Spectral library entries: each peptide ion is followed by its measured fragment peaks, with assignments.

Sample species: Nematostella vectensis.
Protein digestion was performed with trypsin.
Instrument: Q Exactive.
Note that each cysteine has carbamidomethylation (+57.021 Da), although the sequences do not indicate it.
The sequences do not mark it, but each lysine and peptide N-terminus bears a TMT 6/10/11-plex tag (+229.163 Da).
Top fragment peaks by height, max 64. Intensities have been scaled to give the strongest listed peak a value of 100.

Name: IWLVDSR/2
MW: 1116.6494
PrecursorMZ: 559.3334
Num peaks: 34
112.087 3 immonium R-NH3
115.086 2
116.070 2
158.092 7 y1-NH3
175.118 10 y1
176.159 3
188.159 2
227.113 2
230.169 25 whole tag
232.140 1
244.140 3 y2-H2O
245.124 7 y2-NH3
262.150 100 y2
272.175 2 WL-CO internal
300.170 4 WL internal
315.258 12 a1
343.253 19 b1
360.150 2 y3-NH3
377.177 1 y3
476.245 1 y4
501.337 2 a2
529.332 15 b2
589.328 2 y5
614.420 2 a3
642.416 15 b3
741.483 5 b4
775.407 9 y6
784.526 1
856.510 27 b5
888.491 3
942.502 2
959.528 7
960.524 17
1099.643 1
ID confidence: 99%

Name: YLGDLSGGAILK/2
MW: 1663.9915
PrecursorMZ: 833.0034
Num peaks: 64
100.103 2
110.071 9
120.081 9
136.075 4 immonium Y
158.136 5
159.091 4
175.119 3
176.159 16
188.159 9
219.147 2
229.166 2
230.170 100 whole tag
248.180 9
329.239 2
332.230 2
365.238 19 a1
376.275 47 y1
393.232 48 b1
433.296 4
445.259 4
478.321 8 a2
489.359 32 y2
506.316 21 b2
520.329 6
558.343 5
563.338 7 b3
580.361 2
602.442 14 y3
606.380 3
671.333 3
672.389 4
673.480 7 y4
678.364 65 b4
706.405 4
711.085 2
730.500 8 y5
763.458 3 a5
787.522 15 y6
791.448 14 b5
823.996 9 prec-H2O++
830.508 2
850.485 3 a6
869.479 2
874.553 20 y7
878.480 10 b6
935.500 5 b7
987.637 30 y8
992.523 11 b8
998.523 3
1002.495 6
1035.564 6 a9
1063.560 26 b9
1102.667 5 y9
1115.639 2
1148.648 3 a10
1159.686 19 y10
1176.643 19 b10
1272.769 17 y11
1289.729 10 b11
1307.743 2
1435.834 10
1489.854 6
1506.872 16
1507.868 57
ID confidence: 99%

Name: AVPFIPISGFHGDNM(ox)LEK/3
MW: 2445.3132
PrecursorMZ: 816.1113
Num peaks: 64
110.071 96 immonium H
111.073 5 immonium H M+1
120.080 19 immonium F
156.076 4
159.091 4
176.159 9
183.148 15 IP-CO internal
188.159 6
195.087 8 HG internal
211.143 10 IP internal
217.133 10 PF-CO internal
230.169 59 whole tag
245.127 25 PF internal
248.179 7
273.211 14 a1
280.164 5 PIS-H2O internal
285.133 5 FH internal
298.175 8 PIS internal
301.206 73 b1
310.114 5 HGD internal
337.185 7
355.196 7 PISG internal
358.210 8 PFI internal
372.279 27 a2
376.274 35 y1
400.274 99 b2
474.268 7
505.316 18 y2
611.325 5
616.398 8 a4
618.399 16 y3
639.323 4 PISGFH internal
644.394 57 b4
701.436 11 y4-CH4SO
717.446 7
729.482 22 a5
757.477 100 b5
794.775 16 prec-CH4SO+++
807.954 4
854.531 6 b6
879.477 5 y5
930.503 11 y6-CH4SO
967.611 6 b7
987.526 48 y7-CH4SO
1051.526 12 y7
1107.558 4
1111.667 8 b9
1124.584 36 y8-CH4SO
1188.580 19 y8
1258.731 12 b10
1271.651 5 y9-CH4SO
1328.674 8 y10-CH4SO
1395.789 5 b11
1397.691 4
1415.705 13 y11-CH4SO
1479.702 5 y11
1567.832 6 b13
1607.826 4
1625.839 29 y13-CH4SO
1681.882 4 b14
1689.835 8 y13
2225.178 4
2365.300 8
2383.313 35
ID confidence: 99%

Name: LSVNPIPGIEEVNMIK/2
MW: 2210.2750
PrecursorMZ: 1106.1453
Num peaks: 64
100.103 3
110.071 2
120.081 3
140.047 3
155.081 6 PG internal
158.136 3
176.159 13
183.149 6
188.159 7
212.103 2 NP internal
214.118 3 VN internal
230.170 87 whole tag
240.170 3
268.165 6 IPG internal
301.149 3 SVN internal
308.160 3
315.258 22 a1
325.185 5 NPI internal
343.253 43 b1
351.201 3
376.275 53 y1
397.207 10 PGIE internal
402.291 8 a2
412.275 6 b2-H2O
430.285 61 b2
483.348 2
489.359 21 y2
501.359 22 a3
511.344 7 b3-H2O
526.249 12 PGIEE internal
529.354 37 b3
598.375 3
615.401 14 a4
620.398 13 y3
625.319 7 PGIEEV internal
643.396 100 b4
672.410 3
717.415 3 y4-NH3
722.332 4
734.442 25 y4
739.359 7
740.448 37 b5
808.510 3
825.537 26 a6
833.510 10 y5
836.506 4 b6-NH3
853.532 53 b6
870.400 7
962.552 9 y6
983.485 5
1007.609 2 b8
1091.593 9 y7
1097.640 6
1201.627 5
1261.702 4 y9
1340.738 4 y10-H2O
1358.751 63 y10
1568.889 12 y12
1682.928 3 y13
1723.924 2
1870.037 3
2054.149 4
2055.158 10
2195.253 13
ID confidence: 99%

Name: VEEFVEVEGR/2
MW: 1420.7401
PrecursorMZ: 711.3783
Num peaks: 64
100.051 3
102.055 10 immonium E
110.071 13
112.087 9 immonium R-NH3
115.087 5
116.071 5
120.081 9 immonium F
136.075 7
158.092 15 y1-NH3
158.136 5
172.108 3
175.118 31 y1
176.159 14
183.055 3
188.159 10
201.123 4
215.113 10 y2-NH3
229.118 7
230.170 82 whole tag
232.140 60 y2
248.180 7
301.243 19 a1
315.258 3
326.145 5
327.117 100
329.238 19 b1
330.117 3
343.253 5
344.155 4 y3-NH3
345.127 77
361.182 4 y3
376.275 16
405.094 8
423.105 15
430.285 5 a2
458.280 13 b2
460.250 18 y4
473.328 3
559.327 4 a3
587.323 20 b3
589.293 4 y5
615.280 9
625.348 3
679.425 40
702.367 5 prec-H2O++
706.396 4 a4
734.390 31 b4
833.458 21 b5
835.428 12 y7
934.506 4 a6
962.500 42 b6
964.471 11 y8
982.570 3
1015.595 3
1061.568 12 b7
1075.498 3 y9-H2O
1093.514 23 y9
1190.613 10 b8
1192.582 10
1200.713 8
1246.592 14
1263.615 23
1264.614 69
1375.714 5
ID confidence: 99%